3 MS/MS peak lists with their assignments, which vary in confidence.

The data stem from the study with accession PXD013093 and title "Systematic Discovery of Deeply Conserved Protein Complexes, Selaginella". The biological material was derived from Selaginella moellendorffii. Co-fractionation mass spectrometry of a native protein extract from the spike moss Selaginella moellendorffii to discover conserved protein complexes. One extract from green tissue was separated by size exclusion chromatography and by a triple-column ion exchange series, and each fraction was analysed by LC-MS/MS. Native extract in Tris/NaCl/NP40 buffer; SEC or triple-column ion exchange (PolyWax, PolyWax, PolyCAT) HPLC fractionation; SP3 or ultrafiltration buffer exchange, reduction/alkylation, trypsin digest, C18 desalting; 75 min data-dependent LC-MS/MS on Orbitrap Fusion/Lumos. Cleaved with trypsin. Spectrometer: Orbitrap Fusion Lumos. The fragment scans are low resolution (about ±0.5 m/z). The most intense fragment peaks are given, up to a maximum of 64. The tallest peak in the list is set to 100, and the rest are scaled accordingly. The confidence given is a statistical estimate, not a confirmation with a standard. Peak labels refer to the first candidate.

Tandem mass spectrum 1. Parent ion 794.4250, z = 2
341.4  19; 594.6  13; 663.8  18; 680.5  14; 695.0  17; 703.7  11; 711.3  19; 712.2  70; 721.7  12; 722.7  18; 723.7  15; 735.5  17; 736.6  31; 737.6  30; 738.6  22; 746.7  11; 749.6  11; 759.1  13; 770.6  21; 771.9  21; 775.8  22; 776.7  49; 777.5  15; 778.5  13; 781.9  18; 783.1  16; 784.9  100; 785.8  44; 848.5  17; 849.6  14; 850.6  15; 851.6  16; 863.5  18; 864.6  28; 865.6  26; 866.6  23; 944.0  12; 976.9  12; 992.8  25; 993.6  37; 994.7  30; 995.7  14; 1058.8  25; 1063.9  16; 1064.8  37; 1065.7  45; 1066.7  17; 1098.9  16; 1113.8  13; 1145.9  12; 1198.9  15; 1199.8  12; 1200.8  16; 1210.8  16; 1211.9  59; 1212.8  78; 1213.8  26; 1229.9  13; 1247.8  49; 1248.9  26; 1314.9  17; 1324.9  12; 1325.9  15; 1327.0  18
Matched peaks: -
Peptide: no reliable match

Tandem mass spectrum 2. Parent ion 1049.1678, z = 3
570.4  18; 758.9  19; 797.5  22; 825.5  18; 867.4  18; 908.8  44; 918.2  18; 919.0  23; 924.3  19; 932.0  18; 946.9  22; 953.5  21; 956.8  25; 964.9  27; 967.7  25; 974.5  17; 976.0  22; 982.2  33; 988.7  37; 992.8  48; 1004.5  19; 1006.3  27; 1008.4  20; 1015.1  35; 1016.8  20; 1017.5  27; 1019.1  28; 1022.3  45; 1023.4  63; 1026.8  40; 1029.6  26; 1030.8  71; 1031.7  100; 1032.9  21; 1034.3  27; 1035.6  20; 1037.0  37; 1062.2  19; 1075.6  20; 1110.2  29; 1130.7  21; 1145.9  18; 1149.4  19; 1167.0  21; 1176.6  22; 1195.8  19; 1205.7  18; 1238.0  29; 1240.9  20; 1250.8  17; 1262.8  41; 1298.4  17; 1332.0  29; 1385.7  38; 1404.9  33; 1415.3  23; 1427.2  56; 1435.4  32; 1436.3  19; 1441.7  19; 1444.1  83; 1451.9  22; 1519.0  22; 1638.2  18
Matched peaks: -
Peptide: none found

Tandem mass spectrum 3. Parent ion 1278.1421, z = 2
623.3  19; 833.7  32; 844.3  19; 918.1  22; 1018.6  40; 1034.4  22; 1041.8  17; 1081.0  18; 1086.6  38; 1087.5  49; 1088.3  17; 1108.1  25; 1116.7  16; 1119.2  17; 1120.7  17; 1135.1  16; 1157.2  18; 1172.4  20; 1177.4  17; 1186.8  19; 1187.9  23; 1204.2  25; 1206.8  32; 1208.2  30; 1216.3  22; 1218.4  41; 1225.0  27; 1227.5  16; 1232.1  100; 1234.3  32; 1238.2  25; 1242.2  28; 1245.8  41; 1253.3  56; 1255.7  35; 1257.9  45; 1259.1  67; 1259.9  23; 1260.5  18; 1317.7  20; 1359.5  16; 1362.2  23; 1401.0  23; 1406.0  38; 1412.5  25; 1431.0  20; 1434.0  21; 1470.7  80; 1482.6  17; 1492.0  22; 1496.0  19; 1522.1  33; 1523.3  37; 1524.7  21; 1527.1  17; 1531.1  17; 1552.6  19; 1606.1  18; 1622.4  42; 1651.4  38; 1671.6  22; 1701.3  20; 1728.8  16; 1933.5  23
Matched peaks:
  1253.3 y10
  1651.4 y14
  1088.3 b10
Peptide: M[+15.9949]EAESRLAAIVDDPEELLEPRR
Conf.: 60%
Not ruled out: something unlisted - 40%